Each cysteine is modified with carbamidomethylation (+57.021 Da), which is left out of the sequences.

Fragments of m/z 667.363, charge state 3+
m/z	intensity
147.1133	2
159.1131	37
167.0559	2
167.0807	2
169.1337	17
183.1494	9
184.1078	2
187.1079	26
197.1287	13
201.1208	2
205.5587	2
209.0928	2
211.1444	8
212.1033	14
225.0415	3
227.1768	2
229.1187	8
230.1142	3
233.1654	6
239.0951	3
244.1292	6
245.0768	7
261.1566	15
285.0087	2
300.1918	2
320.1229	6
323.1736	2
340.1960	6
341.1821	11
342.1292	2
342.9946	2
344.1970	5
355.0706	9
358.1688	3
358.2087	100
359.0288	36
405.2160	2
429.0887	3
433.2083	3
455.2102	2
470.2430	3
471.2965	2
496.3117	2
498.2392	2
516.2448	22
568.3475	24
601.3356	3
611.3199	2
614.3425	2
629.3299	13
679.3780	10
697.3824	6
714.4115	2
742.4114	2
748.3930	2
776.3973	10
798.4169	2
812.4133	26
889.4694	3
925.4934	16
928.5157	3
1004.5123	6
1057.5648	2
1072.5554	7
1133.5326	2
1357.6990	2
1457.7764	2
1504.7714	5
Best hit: SVLPVFGDLFLDEPIPNK
Est. probability: 99%
Next best: nothing close
Formula: C95H146N20O27
Monoisotopic mass: 1999.0666 Da
Residues whose order the peaks leave open: S1-V2, P4-V5, G7-L9
Identified fragments:
147.1133  y1
159.1131  a2
169.1337  int(PV-CO)
183.1494  int(LP-CO)
184.1078  int(PN-CO)
187.1079  b2
197.1287  int(PV)
211.1444  int(LP)
212.1033  int(PN)
229.1187  int(DL)
244.1292  y2-NH3
245.0768  int(DE)
261.1566  y2
300.1918  b3
320.1229  int(FGD)
340.1960  y6-H2O^2+
341.1821  y3-NH3
342.1292  int(DEP)
344.1970  int(PVF)
358.2087  y3
433.2083  int(FGDL)
455.2102  int(LDEP)
471.2965  y4
496.3117  b5
516.2448  int(PVFGD)
568.3475  y5
629.3299  int(PVFGDL)
679.3780  y6-H2O
697.3824  y6
812.4133  y7
925.4934  y8
928.5157  b9
1057.5648  b10-H2O
1072.5554  y9
1357.6990  y12
1504.7714  y13

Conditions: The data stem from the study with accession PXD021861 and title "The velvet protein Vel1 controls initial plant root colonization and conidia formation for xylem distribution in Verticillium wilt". The sample under study is from Verticillium dahliae JR2. The sample: strain: JR2; material: mycelium; medium: potato dextrose medium; time: 72 h growth; extract: GFP-Trap affinity pull-down. Protease: trypsin. Run on Q Exactive HF. Note that fragments of known charge are reported as if singly charged.